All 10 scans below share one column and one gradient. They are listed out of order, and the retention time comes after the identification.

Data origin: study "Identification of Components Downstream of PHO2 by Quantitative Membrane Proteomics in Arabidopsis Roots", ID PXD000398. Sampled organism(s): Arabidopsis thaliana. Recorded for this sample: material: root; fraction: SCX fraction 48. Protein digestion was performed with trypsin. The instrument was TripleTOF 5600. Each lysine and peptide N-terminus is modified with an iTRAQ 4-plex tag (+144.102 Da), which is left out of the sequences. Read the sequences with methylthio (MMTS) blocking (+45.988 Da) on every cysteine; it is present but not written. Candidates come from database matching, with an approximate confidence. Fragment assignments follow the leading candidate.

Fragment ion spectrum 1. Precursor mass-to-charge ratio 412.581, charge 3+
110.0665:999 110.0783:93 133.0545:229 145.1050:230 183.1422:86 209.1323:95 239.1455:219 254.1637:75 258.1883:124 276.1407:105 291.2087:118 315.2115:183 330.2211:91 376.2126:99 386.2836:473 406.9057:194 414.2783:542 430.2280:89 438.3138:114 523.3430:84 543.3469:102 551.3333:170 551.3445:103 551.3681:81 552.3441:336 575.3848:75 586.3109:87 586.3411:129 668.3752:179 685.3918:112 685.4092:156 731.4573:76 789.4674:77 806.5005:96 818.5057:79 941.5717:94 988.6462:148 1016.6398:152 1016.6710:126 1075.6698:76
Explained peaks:
y4: 430.2280
y5: 586.3411
y6: 685.3918
b1: 258.1883
b2: 315.2115
b3: 414.2783
b4: 551.3445
b6: 806.5005
b8: 1016.6398
b9^2+: 552.3441
y6-17: 668.3752
b6-17: 789.4674
b9-18^2+: 543.3469
a3: 386.2836
a4: 523.3430
a8: 988.6462
precursor-17^3+: 406.9057
Likeliest peptide: IGVHVRPLSN - near certain
Recorded at 27.2 min

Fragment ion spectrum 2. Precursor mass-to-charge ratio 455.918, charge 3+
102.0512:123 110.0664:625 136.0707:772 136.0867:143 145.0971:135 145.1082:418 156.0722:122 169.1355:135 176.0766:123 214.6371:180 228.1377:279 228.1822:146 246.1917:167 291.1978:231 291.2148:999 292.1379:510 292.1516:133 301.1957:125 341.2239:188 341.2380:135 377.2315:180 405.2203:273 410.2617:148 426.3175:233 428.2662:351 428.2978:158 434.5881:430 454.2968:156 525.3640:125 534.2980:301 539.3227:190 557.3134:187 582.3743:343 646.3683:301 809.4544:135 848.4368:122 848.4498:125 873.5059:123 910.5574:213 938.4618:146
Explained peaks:
y1: 291.2148
y2: 428.2662
y2^2+: 214.6371
y3: 557.3134
y6: 848.4368
b1: 292.1379
b2: 405.2203
b5: 646.3683
b7: 938.4618
y2-18: 410.2617
b5-64: 582.3743
a2: 377.2315
whole tag: 145.1082
Likeliest peptide: M[+15.9949]ILAGYEHK - near certain
Recorded at 25.7 min

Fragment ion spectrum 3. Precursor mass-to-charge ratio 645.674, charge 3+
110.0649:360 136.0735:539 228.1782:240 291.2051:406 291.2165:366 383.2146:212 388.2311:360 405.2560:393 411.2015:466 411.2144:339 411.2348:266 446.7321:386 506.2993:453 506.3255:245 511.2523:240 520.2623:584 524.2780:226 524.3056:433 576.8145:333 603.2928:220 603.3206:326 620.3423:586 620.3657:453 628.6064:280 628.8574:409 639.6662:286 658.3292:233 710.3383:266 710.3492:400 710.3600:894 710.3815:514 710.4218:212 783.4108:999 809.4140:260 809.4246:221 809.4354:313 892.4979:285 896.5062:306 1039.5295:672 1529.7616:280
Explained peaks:
y1: 291.2165
y2: 405.2560
y3: 506.2993
y4: 620.3423
y5: 783.4108
y6: 896.5062
b2: 411.2144
b5: 710.3600
b6: 809.4246
b8: 1039.5295
b8^2+: 520.2623
b9^2+: 576.8145
b10^2+: 658.3292
y2-17: 388.2311
y4-17: 603.3206
b7-18^2+: 446.7321
b8-18^2+: 511.2523
a2: 383.2146
precursor-18^3+: 639.6662
imm. Y: 136.0735
Likeliest peptide: EHLADVTELYNTNK - near certain
Recorded at 39.7 min

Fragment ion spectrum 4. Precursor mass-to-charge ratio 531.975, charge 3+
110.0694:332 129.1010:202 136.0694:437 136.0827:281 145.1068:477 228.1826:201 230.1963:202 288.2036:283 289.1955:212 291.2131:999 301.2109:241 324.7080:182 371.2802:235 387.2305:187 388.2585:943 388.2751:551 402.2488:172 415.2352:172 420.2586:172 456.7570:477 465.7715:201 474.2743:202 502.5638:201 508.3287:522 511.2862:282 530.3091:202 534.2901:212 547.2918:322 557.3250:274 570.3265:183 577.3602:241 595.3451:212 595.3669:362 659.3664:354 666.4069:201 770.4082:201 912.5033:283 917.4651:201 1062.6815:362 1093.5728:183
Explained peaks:
y1: 291.2131
y2: 388.2751
b2: 371.2802
b3: 508.3287
b4: 595.3669
b5: 666.4069
b6^2+: 415.2352
b8: 1093.5728
b8^2+: 547.2918
b4-18: 577.3602
b7-18: 912.5033
b7-18^2+: 456.7570
a1: 230.1963
imm. H: 110.0694
Likeliest peptide: LLHSAYTYIPK - near certain
Recorded at 43.6 min

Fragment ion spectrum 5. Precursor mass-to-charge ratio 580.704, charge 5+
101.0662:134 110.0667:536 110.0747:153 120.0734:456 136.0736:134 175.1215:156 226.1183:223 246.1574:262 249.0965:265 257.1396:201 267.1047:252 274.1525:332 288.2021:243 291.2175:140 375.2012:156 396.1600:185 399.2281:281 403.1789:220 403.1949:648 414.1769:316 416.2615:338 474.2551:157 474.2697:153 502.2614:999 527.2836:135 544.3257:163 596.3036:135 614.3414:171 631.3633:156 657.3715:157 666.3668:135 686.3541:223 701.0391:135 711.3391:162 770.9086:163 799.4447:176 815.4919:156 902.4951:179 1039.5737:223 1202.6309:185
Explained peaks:
y1: 175.1215
y2: 288.2021
y3: 416.2615
y4: 544.3257
y5: 631.3633
y8: 902.4951
y9: 1039.5737
y10: 1202.6309
y13^2+: 770.9086
y17^3+: 701.0391
b1: 274.1525
b2: 403.1949
b3: 502.2614
b5: 686.3541
b6: 799.4447
y3-17: 399.2281
y4-17: 527.2836
a1: 246.1574
a2: 375.2012
a3: 474.2697
int(PQ): 226.1183
int(FEH): 414.1769
imm. Y: 136.0736
Likeliest peptide: EEVPSLFEHFPQIYHSALSQQLR - near certain
Recorded at 80.1 min

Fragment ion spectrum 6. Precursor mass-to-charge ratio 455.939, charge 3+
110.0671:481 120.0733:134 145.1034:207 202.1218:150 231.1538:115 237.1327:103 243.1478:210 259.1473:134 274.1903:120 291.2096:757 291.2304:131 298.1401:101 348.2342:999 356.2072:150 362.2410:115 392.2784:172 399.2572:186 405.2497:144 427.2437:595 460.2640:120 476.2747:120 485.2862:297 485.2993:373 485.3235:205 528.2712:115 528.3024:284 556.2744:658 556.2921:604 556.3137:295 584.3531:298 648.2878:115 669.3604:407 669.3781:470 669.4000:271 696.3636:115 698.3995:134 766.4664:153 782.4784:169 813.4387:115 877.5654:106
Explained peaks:
y1: 291.2096
y2: 348.2342
y3: 485.2993
y3^2+: 243.1478
y4: 584.3531
b2: 259.1473
b3: 356.2072
b4: 427.2437
b5: 556.2921
b6: 669.3604
y1-17: 274.1903
a2: 231.1538
int(VH): 237.1327
Likeliest peptide: GGPAEIIVHGK - near certain
Recorded at 27.6 min

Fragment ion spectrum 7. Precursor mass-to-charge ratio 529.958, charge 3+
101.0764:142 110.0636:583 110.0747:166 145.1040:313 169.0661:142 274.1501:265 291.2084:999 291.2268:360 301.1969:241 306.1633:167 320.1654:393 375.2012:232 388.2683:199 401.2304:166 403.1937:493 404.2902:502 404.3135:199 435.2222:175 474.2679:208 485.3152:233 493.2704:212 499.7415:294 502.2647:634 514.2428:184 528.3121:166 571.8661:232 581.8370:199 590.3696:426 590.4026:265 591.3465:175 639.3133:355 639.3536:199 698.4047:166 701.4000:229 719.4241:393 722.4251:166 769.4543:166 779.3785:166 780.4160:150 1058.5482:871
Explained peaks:
y3: 590.3696
y4: 719.4241
b1: 274.1501
b2: 403.1937
b3: 502.2647
b4: 639.3133
b4^2+: 320.1654
b6^2+: 435.2222
b7^2+: 499.7415
y4-18: 701.4000
y5-17^2+: 401.2304
a2: 375.2012
a3: 474.2679
Likeliest peptide: EEVHMVEWLK - near certain
Recorded at 49.1 min

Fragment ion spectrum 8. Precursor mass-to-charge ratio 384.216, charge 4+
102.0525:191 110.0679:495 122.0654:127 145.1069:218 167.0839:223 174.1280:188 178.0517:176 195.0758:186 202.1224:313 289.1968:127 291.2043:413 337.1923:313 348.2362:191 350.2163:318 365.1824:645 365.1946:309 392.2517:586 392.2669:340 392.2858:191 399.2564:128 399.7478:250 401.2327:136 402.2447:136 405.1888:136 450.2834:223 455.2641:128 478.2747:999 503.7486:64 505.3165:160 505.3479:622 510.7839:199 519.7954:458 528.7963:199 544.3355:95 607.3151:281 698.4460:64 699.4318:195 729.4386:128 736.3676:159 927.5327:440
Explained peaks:
y2: 392.2669
y3: 505.3479
y5: 699.4318
y5^2+: 350.2163
y6^2+: 399.7478
y7: 927.5327
y8^2+: 528.7963
b2: 365.1946
b3: 478.2747
b4: 607.3151
b5: 736.3676
y7-18^2+: 455.2641
y8-18^2+: 519.7954
a3: 450.2834
Likeliest peptide: GYLEEVGHLTK - near certain
Recorded at 42.2 min

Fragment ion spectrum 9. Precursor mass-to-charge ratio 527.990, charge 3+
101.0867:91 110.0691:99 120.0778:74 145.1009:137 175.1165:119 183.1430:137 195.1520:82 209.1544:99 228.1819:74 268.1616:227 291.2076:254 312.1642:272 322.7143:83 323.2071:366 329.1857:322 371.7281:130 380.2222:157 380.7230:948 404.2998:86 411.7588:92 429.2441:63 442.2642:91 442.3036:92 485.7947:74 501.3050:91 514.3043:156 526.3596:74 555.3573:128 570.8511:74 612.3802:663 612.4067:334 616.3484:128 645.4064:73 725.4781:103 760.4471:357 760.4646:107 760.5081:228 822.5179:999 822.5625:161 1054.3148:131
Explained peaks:
y1: 175.1165
y3: 329.1857
y5: 555.3573
y6: 612.3802
y7: 725.4781
y8: 822.5179
y8^2+: 411.7588
b1^2+: 209.1544
b3: 645.4064
b3^2+: 323.2071
b4: 760.4471
b4^2+: 380.7230
b5^2+: 429.2441
b6^2+: 485.7947
b7^2+: 514.3043
b8^2+: 570.8511
y3-17: 312.1642
int(PIG): 268.1616
Likeliest peptide: KIDDPIGLLPGR - near certain
Recorded at 48.2 min

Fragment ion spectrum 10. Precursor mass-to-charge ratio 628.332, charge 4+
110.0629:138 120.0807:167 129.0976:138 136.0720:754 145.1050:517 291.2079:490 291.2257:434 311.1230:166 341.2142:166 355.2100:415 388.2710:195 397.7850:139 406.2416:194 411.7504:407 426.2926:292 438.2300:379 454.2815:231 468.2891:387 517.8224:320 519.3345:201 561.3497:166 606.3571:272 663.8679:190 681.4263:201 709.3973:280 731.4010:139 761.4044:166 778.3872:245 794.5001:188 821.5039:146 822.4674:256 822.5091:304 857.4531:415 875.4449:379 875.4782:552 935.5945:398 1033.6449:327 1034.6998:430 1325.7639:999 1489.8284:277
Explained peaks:
y2: 406.2416
y3: 519.3345
y4: 606.3571
b3^2+: 355.2100
b4: 822.5091
b4^2+: 411.7504
b5: 935.5945
b5^2+: 468.2891
b6^2+: 517.8224
b8^2+: 663.8679
b9: 1489.8284
y7-17: 857.4531
a3: 681.4263
a4: 794.5001
Likeliest peptide: KEYLLVYEYM[+15.9949]PNGSLDK - near certain
Recorded at 56.0 min